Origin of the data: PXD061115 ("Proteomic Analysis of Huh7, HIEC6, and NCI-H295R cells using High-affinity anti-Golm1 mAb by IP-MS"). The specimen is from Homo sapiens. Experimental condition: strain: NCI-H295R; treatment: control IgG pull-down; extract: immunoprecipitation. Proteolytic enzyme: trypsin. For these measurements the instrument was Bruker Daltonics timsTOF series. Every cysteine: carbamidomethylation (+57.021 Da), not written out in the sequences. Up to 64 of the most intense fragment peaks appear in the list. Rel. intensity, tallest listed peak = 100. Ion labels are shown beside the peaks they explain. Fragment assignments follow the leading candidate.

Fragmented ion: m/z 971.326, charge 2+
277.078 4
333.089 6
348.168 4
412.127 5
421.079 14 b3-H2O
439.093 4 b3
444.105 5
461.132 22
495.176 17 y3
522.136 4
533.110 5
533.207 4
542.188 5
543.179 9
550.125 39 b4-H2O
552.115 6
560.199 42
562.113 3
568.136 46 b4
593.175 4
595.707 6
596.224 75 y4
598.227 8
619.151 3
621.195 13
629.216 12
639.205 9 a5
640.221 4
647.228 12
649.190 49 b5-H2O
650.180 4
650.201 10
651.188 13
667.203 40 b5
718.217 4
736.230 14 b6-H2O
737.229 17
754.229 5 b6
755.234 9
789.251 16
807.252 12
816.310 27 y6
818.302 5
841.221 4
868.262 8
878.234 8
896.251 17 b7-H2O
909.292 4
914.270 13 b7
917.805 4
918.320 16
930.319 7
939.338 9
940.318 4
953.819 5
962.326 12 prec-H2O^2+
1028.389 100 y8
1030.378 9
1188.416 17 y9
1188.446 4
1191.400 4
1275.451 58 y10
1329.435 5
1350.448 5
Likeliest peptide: CDM[Dioxidation]EVSCPDGYTCCR
Certainty: 90%
Other possibilities: none found
Calculated monoisotopic mass: 1940.6467 Da
Share of listed intensity explained: 60%
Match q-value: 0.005
From protein: Progranulin (GRN, P28799)
Precursor neutral mass: 1940.637 Da